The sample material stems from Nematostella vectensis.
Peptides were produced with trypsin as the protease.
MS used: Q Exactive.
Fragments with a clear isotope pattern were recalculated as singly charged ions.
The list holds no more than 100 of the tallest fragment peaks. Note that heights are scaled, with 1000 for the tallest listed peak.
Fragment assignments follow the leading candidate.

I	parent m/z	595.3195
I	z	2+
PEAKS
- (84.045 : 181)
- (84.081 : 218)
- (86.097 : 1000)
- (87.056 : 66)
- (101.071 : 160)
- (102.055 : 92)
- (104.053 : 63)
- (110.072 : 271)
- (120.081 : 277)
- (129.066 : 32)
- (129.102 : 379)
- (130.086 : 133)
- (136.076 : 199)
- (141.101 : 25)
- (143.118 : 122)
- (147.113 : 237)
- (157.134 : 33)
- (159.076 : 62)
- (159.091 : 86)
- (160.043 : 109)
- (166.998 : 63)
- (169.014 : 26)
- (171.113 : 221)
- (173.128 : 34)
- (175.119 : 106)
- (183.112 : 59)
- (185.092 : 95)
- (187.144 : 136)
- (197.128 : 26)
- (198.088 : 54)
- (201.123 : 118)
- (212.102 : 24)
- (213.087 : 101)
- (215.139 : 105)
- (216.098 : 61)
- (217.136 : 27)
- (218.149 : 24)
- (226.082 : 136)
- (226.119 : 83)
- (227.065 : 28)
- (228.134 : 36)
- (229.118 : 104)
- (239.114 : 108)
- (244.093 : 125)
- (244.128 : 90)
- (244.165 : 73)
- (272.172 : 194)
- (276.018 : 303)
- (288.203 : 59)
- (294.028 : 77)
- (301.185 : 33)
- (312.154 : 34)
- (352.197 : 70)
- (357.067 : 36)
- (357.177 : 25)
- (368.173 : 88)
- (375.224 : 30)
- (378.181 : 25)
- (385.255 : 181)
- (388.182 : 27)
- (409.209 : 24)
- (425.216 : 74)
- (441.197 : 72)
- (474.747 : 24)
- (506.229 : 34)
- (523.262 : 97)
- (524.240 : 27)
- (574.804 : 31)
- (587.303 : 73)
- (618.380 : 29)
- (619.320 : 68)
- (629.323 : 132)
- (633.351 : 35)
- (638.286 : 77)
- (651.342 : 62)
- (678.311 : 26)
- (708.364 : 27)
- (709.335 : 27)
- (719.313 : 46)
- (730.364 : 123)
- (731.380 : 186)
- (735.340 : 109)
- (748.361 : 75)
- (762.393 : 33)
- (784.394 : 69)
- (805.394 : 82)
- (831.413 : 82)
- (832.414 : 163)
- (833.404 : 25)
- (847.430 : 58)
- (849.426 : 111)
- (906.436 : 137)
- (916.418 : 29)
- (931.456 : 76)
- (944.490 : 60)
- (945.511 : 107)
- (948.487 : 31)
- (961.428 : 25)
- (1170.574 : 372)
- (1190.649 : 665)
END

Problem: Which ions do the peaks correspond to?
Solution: y1 at 175.119 | y2 at 288.203 | y3 at 385.255 | b2 at 171.113 | b7 at 748.361 | a2 at 143.118 | LPDD internal at 441.197 | imm. L/I at 86.097 | imm. H at 110.072

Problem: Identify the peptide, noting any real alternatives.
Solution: GLPDDHIGPIR, highly likely

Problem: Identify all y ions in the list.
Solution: y1, y2 and y3.

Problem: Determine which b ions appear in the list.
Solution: b2 and b7.